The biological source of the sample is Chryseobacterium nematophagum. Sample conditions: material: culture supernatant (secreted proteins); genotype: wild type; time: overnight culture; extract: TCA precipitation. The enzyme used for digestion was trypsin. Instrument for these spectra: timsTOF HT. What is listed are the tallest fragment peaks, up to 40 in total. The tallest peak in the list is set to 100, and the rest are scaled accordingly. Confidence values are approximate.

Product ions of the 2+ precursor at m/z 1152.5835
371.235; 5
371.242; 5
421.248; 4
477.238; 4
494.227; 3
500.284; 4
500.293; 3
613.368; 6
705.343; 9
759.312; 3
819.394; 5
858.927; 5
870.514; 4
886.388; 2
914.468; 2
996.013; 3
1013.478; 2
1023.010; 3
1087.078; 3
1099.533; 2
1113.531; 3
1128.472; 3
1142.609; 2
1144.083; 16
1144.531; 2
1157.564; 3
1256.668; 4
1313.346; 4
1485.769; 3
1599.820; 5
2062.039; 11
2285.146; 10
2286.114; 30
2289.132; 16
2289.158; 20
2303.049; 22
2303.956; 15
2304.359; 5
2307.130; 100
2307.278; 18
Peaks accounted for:
y_3 +PVR: 371.242
y_4 +E: 500.284
y_5 +L: 613.368
y_7 +EK: 870.514
y_11: 1142.609
y_12 +N: 1256.668
y_14 +TQ: 1485.769
y_15 +N: 1599.820
y_17^2 +IN[Deamidated]: 914.468
y_18^2 +Y: 996.013
y_19 +A: 2062.039
b_4: 477.238
b_6 +IN[Deamidated]: 705.343
b_7 +N: 819.394
y_19-17^2: 1023.010
b_10-18: 1144.531
p-17^2: 1144.083
Plausible peptides:
  LEAYIN[Deamidated]NTQNGGSAEKLEPVR	0.95
PTMs: deamidation on N6 | Monoisotopic mass: 2303.1394 Da | Mass error: +5.7 ppm | Explained intensity: 24% | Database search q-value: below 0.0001 | Precursor neutral mass: 2303.152 Da